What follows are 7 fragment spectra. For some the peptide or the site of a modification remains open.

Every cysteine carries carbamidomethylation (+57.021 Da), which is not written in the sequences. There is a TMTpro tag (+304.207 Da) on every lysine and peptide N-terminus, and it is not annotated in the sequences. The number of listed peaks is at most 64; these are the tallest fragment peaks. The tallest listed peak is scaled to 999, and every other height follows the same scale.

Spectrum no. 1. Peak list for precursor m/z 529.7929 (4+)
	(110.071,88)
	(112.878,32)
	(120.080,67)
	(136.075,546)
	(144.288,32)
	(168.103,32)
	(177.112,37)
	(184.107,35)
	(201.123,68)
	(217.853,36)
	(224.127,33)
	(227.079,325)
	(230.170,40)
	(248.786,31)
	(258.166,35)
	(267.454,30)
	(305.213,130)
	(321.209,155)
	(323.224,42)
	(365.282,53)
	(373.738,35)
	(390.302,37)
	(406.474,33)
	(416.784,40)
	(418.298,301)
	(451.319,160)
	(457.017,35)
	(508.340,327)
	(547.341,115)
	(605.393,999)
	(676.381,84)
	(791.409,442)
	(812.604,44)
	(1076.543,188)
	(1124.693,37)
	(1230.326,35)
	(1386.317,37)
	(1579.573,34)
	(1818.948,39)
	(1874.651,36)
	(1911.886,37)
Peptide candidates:
#1 IEEDLGDIASYPGK with an M+1 precursor (99%)
Labelled peaks:
	(110.071,88) = n/a
	(112.878,32) = n/a
	(120.080,67) = n/a
	(136.075,546) = immonium Y
	(144.288,32) = n/a
	(168.103,32) = n/a
	(177.112,37) = n/a
	(184.107,35) = n/a
	(201.123,68) = n/a
	(217.853,36) = n/a
	(224.127,33) = n/a
	(227.079,325) = n/a
	(230.170,40) = n/a
	(248.786,31) = n/a
	(258.166,35) = n/a
	(267.454,30) = n/a
	(305.213,130) = tag ion
	(321.209,155) = n/a
	(323.224,42) = n/a
	(365.282,53) = n/a
	(373.738,35) = n/a
	(390.302,37) = a1
	(406.474,33) = n/a
	(416.784,40) = n/a
	(418.298,301) = b1
	(451.319,160) = y1
	(457.017,35) = n/a
	(508.340,327) = y2
	(547.341,115) = b2
	(605.393,999) = y3
	(676.381,84) = b3
	(791.409,442) = b4
	(812.604,44) = n/a
	(1076.543,188) = b7
	(1124.693,37) = n/a
	(1230.326,35) = n/a
	(1386.317,37) = n/a
	(1579.573,34) = n/a
	(1818.948,39) = n/a
	(1874.651,36) = n/a
	(1911.886,37) = n/a

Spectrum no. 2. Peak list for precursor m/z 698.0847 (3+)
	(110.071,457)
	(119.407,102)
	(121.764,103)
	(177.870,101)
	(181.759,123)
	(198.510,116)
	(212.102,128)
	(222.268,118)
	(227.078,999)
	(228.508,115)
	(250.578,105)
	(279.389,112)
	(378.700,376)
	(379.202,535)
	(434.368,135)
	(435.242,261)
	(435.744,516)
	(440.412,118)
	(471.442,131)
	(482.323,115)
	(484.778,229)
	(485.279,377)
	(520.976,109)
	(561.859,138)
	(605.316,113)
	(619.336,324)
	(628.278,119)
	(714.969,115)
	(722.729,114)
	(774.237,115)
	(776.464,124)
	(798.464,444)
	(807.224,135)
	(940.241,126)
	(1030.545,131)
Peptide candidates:
#1 QADHLVLVLPYSK with an M+1 precursor (50%)
Labelled peaks:
	(110.071,457) = immonium H
	(119.407,102) = n/a
	(121.764,103) = n/a
	(177.870,101) = n/a
	(181.759,123) = n/a
	(198.510,116) = n/a
	(212.102,128) = n/a
	(222.268,118) = n/a
	(227.078,999) = n/a
	(228.508,115) = n/a
	(250.578,105) = n/a
	(279.389,112) = n/a
	(378.700,376) = b4²⁺
	(379.202,535) = b4²⁺ 13C
	(434.368,135) = n/a
	(435.242,261) = b5²⁺
	(435.744,516) = b5²⁺ 13C
	(440.412,118) = n/a
	(471.442,131) = n/a
	(482.323,115) = n/a
	(484.778,229) = b6²⁺
	(485.279,377) = b6²⁺ 13C
	(520.976,109) = n/a
	(561.859,138) = n/a
	(605.316,113) = n/a
	(619.336,324) = b3
	(628.278,119) = n/a
	(714.969,115) = n/a
	(722.729,114) = n/a
	(774.237,115) = n/a
	(776.464,124) = n/a
	(798.464,444) = y4
	(807.224,135) = n/a
	(940.241,126) = n/a
	(1030.545,131) = n/a

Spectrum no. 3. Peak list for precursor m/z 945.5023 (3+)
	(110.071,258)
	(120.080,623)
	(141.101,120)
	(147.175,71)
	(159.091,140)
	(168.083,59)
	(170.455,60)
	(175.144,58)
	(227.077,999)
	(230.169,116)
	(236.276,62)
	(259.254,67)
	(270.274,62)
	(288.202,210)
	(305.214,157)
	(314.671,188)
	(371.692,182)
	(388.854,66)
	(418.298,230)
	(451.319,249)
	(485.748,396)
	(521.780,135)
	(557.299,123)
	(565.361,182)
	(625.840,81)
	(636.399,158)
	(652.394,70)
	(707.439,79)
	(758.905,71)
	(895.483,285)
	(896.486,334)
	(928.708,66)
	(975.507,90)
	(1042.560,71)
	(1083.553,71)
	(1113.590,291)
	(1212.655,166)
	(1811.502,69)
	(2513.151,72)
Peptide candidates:
#1 LFSDAGFAVISGGGPGIM[Oxidation]EAANK with an M+1 precursor (50%)
#2 LFSDAGFAVISGGGP[Oxidation]GIMEAANK with an M+1 precursor (50%)
The fragments leave the site open.
Labelled peaks under the best match:
	(110.071,258) = n/a
	(120.080,623) = immonium F
	(141.101,120) = n/a
	(147.175,71) = n/a
	(159.091,140) = n/a
	(168.083,59) = n/a
	(170.455,60) = n/a
	(175.144,58) = n/a
	(227.077,999) = n/a
	(230.169,116) = n/a
	(236.276,62) = n/a
	(259.254,67) = n/a
	(270.274,62) = n/a
	(288.202,210) = n/a
	(305.214,157) = tag ion
	(314.671,188) = n/a
	(371.692,182) = n/a
	(388.854,66) = n/a
	(418.298,230) = b1
	(451.319,249) = y1
	(485.748,396) = n/a
	(521.780,135) = n/a
	(557.299,123) = n/a
	(565.361,182) = b2
	(625.840,81) = y9²⁺
	(636.399,158) = y3
	(652.394,70) = b3
	(707.439,79) = y4
	(758.905,71) = n/a
	(895.483,285) = b6
	(896.486,334) = y16²⁺
	(928.708,66) = n/a
	(975.507,90) = n/a
	(1042.560,71) = b7
	(1083.553,71) = n/a
	(1113.590,291) = b8
	(1212.655,166) = b9
	(1811.502,69) = n/a
	(2513.151,72) = n/a

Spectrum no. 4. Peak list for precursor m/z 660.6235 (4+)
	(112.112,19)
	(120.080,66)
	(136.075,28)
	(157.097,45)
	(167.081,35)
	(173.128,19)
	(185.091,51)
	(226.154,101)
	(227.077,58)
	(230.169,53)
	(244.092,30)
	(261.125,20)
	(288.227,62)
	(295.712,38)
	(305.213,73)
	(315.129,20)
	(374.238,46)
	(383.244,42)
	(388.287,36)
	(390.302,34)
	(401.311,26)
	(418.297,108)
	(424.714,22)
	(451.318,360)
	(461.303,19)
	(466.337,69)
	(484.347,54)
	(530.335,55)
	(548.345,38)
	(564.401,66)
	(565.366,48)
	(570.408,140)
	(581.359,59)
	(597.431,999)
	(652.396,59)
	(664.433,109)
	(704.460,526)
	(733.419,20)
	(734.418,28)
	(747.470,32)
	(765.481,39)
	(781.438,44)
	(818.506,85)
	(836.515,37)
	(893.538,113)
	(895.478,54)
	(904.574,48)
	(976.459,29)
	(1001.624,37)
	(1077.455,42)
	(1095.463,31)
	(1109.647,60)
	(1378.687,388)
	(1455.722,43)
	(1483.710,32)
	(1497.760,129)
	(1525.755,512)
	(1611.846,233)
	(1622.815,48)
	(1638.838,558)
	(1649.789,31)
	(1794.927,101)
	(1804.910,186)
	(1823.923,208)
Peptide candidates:
#1 IYAENPDRDFLPSIGT[Dehydrated]LK (85%)
Labelled peaks:
	(112.112,19) = n/a
	(120.080,66) = immonium F
	(136.075,28) = immonium Y
	(157.097,45) = int PS-CO
	(167.081,35) = int PS-H2O
	(173.128,19) = n/a
	(185.091,51) = int PS
	(226.154,101) = n/a
	(227.077,58) = n/a
	(230.169,53) = n/a
	(244.092,30) = int EN
	(261.125,20) = n/a
	(288.227,62) = n/a
	(295.712,38) = n/a
	(305.213,73) = tag ion
	(315.129,20) = int AEN
	(374.238,46) = n/a
	(383.244,42) = n/a
	(388.287,36) = n/a
	(390.302,34) = a1
	(401.311,26) = n/a
	(418.297,108) = b1
	(424.714,22) = n/a
	(451.318,360) = y1
	(461.303,19) = n/a
	(466.337,69) = n/a
	(484.347,54) = n/a
	(530.335,55) = n/a
	(548.345,38) = n/a
	(564.401,66) = y2
	(565.366,48) = n/a
	(570.408,140) = n/a
	(581.359,59) = b2
	(597.431,999) = n/a
	(652.396,59) = b3
	(664.433,109) = n/a
	(704.460,526) = y4
	(733.419,20) = n/a
	(734.418,28) = n/a
	(747.470,32) = n/a
	(765.481,39) = n/a
	(781.438,44) = b4
	(818.506,85) = n/a
	(836.515,37) = n/a
	(893.538,113) = n/a
	(895.478,54) = b5
	(904.574,48) = y6
	(976.459,29) = n/a
	(1001.624,37) = y7
	(1077.455,42) = n/a
	(1095.463,31) = n/a
	(1109.647,60) = n/a
	(1378.687,388) = b9
	(1455.722,43) = n/a
	(1483.710,32) = n/a
	(1497.760,129) = a10
	(1525.755,512) = b10
	(1611.846,233) = n/a
	(1622.815,48) = n/a
	(1638.838,558) = b11
	(1649.789,31) = n/a
	(1794.927,101) = n/a
	(1804.910,186) = b13-H2O
	(1823.923,208) = n/a

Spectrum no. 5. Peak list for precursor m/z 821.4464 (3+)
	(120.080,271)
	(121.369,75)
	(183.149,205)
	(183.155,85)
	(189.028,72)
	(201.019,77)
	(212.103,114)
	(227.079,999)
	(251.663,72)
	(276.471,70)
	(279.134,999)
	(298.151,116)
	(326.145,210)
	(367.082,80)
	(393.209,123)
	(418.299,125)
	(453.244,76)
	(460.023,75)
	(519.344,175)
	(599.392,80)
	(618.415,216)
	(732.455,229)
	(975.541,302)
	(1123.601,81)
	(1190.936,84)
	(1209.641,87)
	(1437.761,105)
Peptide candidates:
#1 ITVNQDFSLNVPNNPIIPY (90%)
Labelled peaks:
	(120.080,271) = immonium F
	(121.369,75) = n/a
	(183.149,205) = n/a
	(183.155,85) = n/a
	(189.028,72) = n/a
	(201.019,77) = n/a
	(212.103,114) = int PN
	(227.079,999) = n/a
	(251.663,72) = n/a
	(276.471,70) = n/a
	(279.134,999) = y2
	(298.151,116) = n/a
	(326.145,210) = int PNN
	(367.082,80) = n/a
	(393.209,123) = n/a
	(418.299,125) = b1
	(453.244,76) = n/a
	(460.023,75) = n/a
	(519.344,175) = b2
	(599.392,80) = n/a
	(618.415,216) = b3
	(732.455,229) = b4
	(975.541,302) = b6
	(1123.601,81) = n/a
	(1190.936,84) = n/a
	(1209.641,87) = b8
	(1437.761,105) = n/a

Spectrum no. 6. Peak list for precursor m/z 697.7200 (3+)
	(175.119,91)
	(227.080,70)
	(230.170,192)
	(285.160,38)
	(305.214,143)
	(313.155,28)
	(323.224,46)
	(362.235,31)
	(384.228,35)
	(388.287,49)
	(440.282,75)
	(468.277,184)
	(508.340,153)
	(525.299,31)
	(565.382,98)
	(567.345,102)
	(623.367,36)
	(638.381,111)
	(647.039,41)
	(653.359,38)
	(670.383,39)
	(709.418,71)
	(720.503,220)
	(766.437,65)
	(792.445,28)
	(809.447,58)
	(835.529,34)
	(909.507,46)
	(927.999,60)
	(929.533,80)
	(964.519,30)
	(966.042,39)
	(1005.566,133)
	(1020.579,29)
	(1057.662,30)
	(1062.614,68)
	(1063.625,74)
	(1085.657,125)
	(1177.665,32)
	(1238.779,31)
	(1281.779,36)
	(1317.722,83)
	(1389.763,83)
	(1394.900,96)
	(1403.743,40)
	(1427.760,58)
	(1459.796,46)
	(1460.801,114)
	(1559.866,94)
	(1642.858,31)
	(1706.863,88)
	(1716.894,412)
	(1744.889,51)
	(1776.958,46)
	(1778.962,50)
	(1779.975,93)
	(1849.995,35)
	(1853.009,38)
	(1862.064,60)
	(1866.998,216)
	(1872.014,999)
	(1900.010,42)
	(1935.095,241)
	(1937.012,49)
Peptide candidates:
#1 YVAAGM[Oxidation]NPMDLKR with an M+1 precursor (99%)
Labelled peaks:
	(175.119,91) = y1
	(227.080,70) = n/a
	(230.170,192) = n/a
	(285.160,38) = n/a
	(305.214,143) = tag ion
	(313.155,28) = n/a
	(323.224,46) = n/a
	(362.235,31) = n/a
	(384.228,35) = n/a
	(388.287,49) = n/a
	(440.282,75) = a1
	(468.277,184) = b1
	(508.340,153) = n/a
	(525.299,31) = n/a
	(565.382,98) = n/a
	(567.345,102) = b2
	(623.367,36) = n/a
	(638.381,111) = b3
	(647.039,41) = n/a
	(653.359,38) = n/a
	(670.383,39) = n/a
	(709.418,71) = b4
	(720.503,220) = y3
	(766.437,65) = b5
	(792.445,28) = n/a
	(809.447,58) = n/a
	(835.529,34) = y4
	(909.507,46) = n/a
	(927.999,60) = n/a
	(929.533,80) = n/a
	(964.519,30) = n/a
	(966.042,39) = n/a
	(1005.566,133) = n/a
	(1020.579,29) = n/a
	(1057.662,30) = n/a
	(1062.614,68) = n/a
	(1063.625,74) = y6
	(1085.657,125) = n/a
	(1177.665,32) = y7
	(1238.779,31) = n/a
	(1281.779,36) = n/a
	(1317.722,83) = y9-CH4SO
	(1389.763,83) = n/a
	(1394.900,96) = n/a
	(1403.743,40) = n/a
	(1427.760,58) = n/a
	(1459.796,46) = y11-CH4SO
	(1460.801,114) = y11-CH4SO 13C
	(1559.866,94) = n/a
	(1642.858,31) = n/a
	(1706.863,88) = n/a
	(1716.894,412) = n/a
	(1744.889,51) = n/a
	(1776.958,46) = n/a
	(1778.962,50) = n/a
	(1779.975,93) = n/a
	(1849.995,35) = n/a
	(1853.009,38) = n/a
	(1862.064,60) = n/a
	(1866.998,216) = n/a
	(1872.014,999) = n/a
	(1900.010,42) = n/a
	(1935.095,241) = n/a
	(1937.012,49) = n/a

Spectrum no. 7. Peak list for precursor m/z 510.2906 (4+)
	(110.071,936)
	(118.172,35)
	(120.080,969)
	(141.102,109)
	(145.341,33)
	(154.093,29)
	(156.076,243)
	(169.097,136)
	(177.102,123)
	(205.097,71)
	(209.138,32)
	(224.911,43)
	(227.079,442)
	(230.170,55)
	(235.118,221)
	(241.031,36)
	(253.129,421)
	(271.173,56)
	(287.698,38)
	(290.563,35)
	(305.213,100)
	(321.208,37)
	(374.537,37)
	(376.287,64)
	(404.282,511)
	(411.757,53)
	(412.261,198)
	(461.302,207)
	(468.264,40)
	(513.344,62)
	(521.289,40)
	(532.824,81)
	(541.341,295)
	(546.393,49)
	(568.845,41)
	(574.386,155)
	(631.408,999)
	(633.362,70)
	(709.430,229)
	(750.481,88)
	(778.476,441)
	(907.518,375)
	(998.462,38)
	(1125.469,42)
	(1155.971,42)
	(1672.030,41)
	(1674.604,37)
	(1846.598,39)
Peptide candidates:
#1 VHPALLEAEHVALTPH (90%)
Labelled peaks:
	(110.071,936) = immonium H
	(118.172,35) = n/a
	(120.080,969) = n/a
	(141.102,109) = n/a
	(145.341,33) = n/a
	(154.093,29) = n/a
	(156.076,243) = y1
	(169.097,136) = n/a
	(177.102,123) = n/a
	(205.097,71) = n/a
	(209.138,32) = n/a
	(224.911,43) = n/a
	(227.079,442) = n/a
	(230.170,55) = n/a
	(235.118,221) = y2-H2O
	(241.031,36) = n/a
	(253.129,421) = y2
	(271.173,56) = b2²⁺
	(287.698,38) = n/a
	(290.563,35) = n/a
	(305.213,100) = tag ion
	(321.208,37) = n/a
	(374.537,37) = n/a
	(376.287,64) = a1
	(404.282,511) = b1
	(411.757,53) = b5²⁺
	(412.261,198) = n/a
	(461.302,207) = n/a
	(468.264,40) = n/a
	(513.344,62) = a2
	(521.289,40) = n/a
	(532.824,81) = b7²⁺
	(541.341,295) = b2
	(546.393,49) = n/a
	(568.845,41) = n/a
	(574.386,155) = n/a
	(631.408,999) = n/a
	(633.362,70) = n/a
	(709.430,229) = b4
	(750.481,88) = n/a
	(778.476,441) = n/a
	(907.518,375) = n/a
	(998.462,38) = n/a
	(1125.469,42) = n/a
	(1155.971,42) = n/a
	(1672.030,41) = n/a
	(1674.604,37) = n/a
	(1846.598,39) = n/a

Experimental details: Enzymatic digestion was performed using trypsin. The data come from Orbitrap Exploris 480. Fragment peaks have been charge-reduced to 1+ wherever their charge could be determined.